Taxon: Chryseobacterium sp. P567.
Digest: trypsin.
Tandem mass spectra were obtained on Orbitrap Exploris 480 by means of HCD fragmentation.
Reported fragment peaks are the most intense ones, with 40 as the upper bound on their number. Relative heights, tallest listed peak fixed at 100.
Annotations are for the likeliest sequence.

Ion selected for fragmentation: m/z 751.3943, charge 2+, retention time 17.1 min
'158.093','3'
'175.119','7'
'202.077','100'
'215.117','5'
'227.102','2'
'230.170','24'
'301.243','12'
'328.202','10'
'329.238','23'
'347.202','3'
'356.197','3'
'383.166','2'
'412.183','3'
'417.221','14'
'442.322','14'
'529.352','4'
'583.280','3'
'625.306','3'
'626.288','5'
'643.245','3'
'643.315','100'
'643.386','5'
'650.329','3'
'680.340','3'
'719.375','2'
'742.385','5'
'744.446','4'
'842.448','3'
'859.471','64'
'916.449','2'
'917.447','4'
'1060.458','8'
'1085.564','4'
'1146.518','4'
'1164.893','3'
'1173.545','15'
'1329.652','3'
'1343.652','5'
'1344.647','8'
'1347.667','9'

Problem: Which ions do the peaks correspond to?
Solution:
643.315	y6
859.471	b6
230.170	tag ion
329.238	b1
1173.545	y11
417.221	y4
442.322	b2
301.243	a1
1060.458	y10
175.119	y1
626.288	y6-NH3
742.385	parent-H2O++
529.352	b3
1085.564	b8
744.446	b5
158.093	y1-NH3
625.306	y6-H2O
842.448	b6-NH3
412.183	internal-PEGQ
227.102	internal-PE

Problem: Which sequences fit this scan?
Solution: (tmt)-VISNTDPEGQGR
Certainty: very high, 99%
Other contenders: none in contention

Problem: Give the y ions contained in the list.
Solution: y1, y4, y6, y10 and y11.